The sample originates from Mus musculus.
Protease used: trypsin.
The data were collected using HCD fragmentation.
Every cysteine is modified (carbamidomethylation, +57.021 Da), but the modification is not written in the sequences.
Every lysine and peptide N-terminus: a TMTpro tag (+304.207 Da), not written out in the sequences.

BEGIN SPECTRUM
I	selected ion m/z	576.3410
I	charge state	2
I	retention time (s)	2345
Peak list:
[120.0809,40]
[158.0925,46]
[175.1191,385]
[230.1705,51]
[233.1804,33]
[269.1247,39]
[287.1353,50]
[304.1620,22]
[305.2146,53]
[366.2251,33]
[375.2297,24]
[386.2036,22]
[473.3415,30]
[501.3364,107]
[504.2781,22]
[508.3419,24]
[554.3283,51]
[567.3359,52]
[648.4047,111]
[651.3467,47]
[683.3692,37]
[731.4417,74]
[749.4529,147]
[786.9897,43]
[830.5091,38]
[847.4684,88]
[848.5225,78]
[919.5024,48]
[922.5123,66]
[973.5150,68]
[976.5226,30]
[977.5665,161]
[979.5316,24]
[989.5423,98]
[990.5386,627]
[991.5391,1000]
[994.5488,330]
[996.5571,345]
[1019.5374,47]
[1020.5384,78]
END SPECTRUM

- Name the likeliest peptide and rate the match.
  PVFTVER [very strong, 99%]

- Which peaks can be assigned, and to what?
  * 120.0809 = imm F
* 158.0925 = y1-NH3
* 175.1191 = y1
* 287.1353 = y2-NH3
* 304.1620 = y2
* 305.2146 = whole tag
* 386.2036 = y3-NH3
* 473.3415 = a2
* 501.3364 = b2
* 504.2781 = y4
* 567.3359 = parent-H2O 2+
* 648.4047 = b3
* 651.3467 = y5
* 731.4417 = b4-H2O
* 749.4529 = b4
* 830.5091 = b5-H2O
* 848.5225 = b5
* 977.5665 = b6

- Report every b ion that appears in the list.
  b2, b3, b4, b5 and b6.